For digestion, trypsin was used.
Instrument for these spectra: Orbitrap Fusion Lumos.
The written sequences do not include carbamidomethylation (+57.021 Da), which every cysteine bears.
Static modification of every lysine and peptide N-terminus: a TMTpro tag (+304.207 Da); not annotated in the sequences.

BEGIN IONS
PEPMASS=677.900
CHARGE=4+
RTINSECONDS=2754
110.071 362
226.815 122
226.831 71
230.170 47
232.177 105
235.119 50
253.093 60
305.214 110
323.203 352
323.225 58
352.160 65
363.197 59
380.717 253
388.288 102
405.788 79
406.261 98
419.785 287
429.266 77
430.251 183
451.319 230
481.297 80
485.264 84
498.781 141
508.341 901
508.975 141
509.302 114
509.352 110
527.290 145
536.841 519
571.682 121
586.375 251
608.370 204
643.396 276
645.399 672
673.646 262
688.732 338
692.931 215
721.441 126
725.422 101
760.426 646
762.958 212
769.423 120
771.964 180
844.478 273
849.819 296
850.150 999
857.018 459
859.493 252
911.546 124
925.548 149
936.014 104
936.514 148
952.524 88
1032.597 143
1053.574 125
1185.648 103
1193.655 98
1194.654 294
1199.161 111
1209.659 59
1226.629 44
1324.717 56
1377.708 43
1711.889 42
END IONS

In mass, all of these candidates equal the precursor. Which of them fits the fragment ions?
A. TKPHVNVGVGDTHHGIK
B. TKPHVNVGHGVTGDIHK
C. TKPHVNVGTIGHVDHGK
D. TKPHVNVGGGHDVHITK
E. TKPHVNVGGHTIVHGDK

The answer is TKPHVNVGTIGHVDHGK, option C. The b and y ions that match come to 14 for A, 13 for B, 29 for C, 13 for D and 18 for E.

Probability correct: 99%
Ion assignments:
* 110.07 = imm. H
* 235.12 = PH internal
* 253.09 = DH internal
* 305.21 = cleaved tag
* 323.20 = y3²⁺
* 352.16 = HVD internal
* 380.72 = y4²⁺
* 406.26 = b1
* 419.79 = b2²⁺
* 429.27 = b6³⁺
* 430.25 = y5²⁺
* 451.32 = y1
* 481.30 = b8³⁺
* 498.78 = y6²⁺
* 508.34 = y2
* 527.29 = y7²⁺
* 536.84 = b4²⁺
* 571.68 = b11³⁺
* 586.38 = b5²⁺
* 643.40 = b6²⁺
* 645.40 = y3
* 673.65 = precursor-NH3⁴⁺
* 688.73 = b14³⁺
* 692.93 = b7²⁺
* 721.44 = b8²⁺
* 760.43 = y4
* 762.96 = b9-H2O²⁺
* 769.42 = y12²⁺
* 771.96 = b9²⁺
* 857.02 = b11²⁺
* 859.49 = y5
* 925.55 = b12²⁺
* 936.01 = y15²⁺
* 936.51 = y15²⁺ 13C
* 1032.60 = b14²⁺
* 1053.57 = y7
* 1324.72 = y10